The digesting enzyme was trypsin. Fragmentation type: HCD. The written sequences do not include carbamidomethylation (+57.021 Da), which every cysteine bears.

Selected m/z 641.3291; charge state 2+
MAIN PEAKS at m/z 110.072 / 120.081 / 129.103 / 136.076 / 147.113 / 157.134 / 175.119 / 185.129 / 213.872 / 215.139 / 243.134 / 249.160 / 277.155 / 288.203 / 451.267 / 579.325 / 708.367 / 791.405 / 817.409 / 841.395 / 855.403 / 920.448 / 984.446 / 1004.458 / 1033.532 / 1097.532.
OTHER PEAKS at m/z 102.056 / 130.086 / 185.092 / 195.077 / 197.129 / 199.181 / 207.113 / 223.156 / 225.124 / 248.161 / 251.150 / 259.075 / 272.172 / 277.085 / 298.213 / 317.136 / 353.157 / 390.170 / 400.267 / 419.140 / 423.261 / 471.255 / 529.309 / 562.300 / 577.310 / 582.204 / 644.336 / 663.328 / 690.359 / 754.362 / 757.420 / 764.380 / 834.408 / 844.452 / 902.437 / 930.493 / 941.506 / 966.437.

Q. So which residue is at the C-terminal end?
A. Arginine, i.e. R.

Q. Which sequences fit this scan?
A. AILEM[Oxidation]EQYIR
Confidence: very high, 99%

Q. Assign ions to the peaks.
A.
175.12: y1
288.20: y2
451.27: y3
579.33: y4
708.37: y5
855.40: y6
984.45: y7
1097.53: y8
185.13: b2
298.21: b3
562.30: y4-NH3
690.36: y5-H2O
791.41: y6-CH4SO
920.45: y7-CH4SO
966.44: y7-H2O
1033.53: y8-CH4SO
157.13: a2
215.14: internal LE-CO
225.12: internal LE-H2O
243.13: internal LE
249.16: internal YI-CO
259.08: internal EM[Oxidation]-H2O
277.09: internal EM[Oxidation]
277.16: internal YI
390.17: internal LEM[Oxidation]
102.06: Imm-E
136.08: Imm-Y

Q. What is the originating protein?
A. Non-structural maintenance of chromosomes element 1 homolog (NSMCE1, Q8WV22, Homo sapiens), residues 172 to 181.